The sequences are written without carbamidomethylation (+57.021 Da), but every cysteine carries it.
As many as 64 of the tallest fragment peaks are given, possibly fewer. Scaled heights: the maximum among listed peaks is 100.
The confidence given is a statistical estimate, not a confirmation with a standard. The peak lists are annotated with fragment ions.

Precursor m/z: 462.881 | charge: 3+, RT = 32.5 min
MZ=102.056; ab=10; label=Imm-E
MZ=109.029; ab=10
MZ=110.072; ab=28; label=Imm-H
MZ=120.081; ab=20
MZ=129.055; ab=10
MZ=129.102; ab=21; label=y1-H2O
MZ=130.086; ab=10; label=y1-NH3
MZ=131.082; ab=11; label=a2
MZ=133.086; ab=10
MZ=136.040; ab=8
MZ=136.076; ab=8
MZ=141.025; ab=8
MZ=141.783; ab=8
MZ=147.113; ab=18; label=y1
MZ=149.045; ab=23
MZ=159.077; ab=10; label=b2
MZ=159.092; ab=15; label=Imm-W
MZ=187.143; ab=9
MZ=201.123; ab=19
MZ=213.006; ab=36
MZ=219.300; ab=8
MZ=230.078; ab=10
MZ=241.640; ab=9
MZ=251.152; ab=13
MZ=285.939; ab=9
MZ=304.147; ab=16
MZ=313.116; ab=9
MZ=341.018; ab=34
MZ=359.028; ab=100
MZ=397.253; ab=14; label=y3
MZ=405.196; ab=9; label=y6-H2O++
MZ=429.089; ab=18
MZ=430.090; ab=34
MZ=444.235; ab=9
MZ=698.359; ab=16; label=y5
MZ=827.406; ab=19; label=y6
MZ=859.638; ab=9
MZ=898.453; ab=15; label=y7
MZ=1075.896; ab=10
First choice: TGDNTAEWDHLK
Probability: 0.99
Mods: none
Intensity explained: 30%
Bonds covered: 6 of 11
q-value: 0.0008
Taxon: Homo sapiens
Termini: one end was not made by the enzyme
Order not shown by the fragments: T1-G2, D3-T5, W8-D9, H10-L11

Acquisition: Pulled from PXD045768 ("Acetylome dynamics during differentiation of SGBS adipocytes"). Sample source (organism): Homo sapiens. Sample details: strain: SGBS; material: differentiating adipocytes (cells); treatment: adipogenic differentiation; extract: acetyl-lysine immunoaffinity enriched peptides. Proteins were subjected to digestion with trypsin. The mass spectrometer was Q Exactive HF.